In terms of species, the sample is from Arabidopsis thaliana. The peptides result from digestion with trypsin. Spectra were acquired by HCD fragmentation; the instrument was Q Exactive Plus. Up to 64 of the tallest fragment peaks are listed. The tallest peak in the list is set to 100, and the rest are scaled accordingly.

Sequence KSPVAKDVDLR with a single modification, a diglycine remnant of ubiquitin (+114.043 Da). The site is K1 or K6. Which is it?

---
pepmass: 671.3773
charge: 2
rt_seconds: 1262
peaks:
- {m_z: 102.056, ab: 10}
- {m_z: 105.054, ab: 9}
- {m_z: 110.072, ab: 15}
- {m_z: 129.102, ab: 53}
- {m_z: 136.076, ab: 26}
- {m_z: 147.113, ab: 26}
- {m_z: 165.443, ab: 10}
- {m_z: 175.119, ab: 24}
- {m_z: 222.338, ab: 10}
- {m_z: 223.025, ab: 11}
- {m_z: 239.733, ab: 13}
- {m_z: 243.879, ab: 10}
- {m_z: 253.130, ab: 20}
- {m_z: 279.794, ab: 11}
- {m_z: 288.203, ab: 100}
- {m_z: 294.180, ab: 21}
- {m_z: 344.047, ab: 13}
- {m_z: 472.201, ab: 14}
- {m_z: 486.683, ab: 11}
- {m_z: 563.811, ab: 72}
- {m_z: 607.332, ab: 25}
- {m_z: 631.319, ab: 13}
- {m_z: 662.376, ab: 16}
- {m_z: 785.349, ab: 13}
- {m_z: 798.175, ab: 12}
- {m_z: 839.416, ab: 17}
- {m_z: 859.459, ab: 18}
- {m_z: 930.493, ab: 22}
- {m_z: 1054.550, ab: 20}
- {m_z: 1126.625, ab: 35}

Checked against y9++ at 563.811, y10++ at 607.332 and y9 at 1126.625: K6 fits, no fit for K1. The modification lies on K6, hence KSPVAK[GG]DVDLR.

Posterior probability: 99%
Peak assignments: 175.119 = y1, 288.203 = y2, 563.811 = y9++, 607.332 = y10++, 662.376 = precursor-H2O++, 859.459 = y6, 930.493 = y7, 1054.550 = b9, 1126.625 = y9